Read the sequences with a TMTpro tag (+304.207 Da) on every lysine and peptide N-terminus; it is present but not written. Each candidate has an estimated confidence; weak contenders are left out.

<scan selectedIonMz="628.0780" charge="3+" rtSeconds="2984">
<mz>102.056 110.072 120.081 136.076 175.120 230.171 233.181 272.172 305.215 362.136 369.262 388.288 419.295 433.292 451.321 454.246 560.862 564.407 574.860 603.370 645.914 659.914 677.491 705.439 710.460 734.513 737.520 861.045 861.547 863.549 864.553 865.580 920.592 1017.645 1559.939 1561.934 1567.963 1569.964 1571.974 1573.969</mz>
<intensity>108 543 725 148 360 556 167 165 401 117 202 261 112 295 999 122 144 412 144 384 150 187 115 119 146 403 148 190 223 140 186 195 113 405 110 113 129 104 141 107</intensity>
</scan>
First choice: KQPWGLIK - almost certain, 99%
Molecular formula: C71[13C]21H151N15[15N]6O19; Monoisotopic mass: 1881.2022 Da; Share of listed intensity explained: 46%; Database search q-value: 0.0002; Protein match: Protein Aster-C (Gramd1c, Q8CI52); Position in protein: 460-467; Measured neutral mass: 1881.212 Da; Stretches of unproven order: none
Peak labels:
451.32	y1
564.41	y2
677.49	y3
734.51	y4
920.59	y5
1017.65	y6
737.52	b1
369.26	b1^2+
865.58	b2
433.29	b2^2+
574.86	b4^2+
603.37	b5^2+
659.91	b6^2+
454.25	PWGL internal
305.22	intact tag

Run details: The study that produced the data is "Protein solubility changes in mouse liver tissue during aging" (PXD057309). In terms of species, the sample is from Mus musculus. Sample conditions: run type: fraction series; material: liver; fraction: 22. Protein digestion was performed with trypsin. Measured on Orbitrap Exploris 480 (HCD).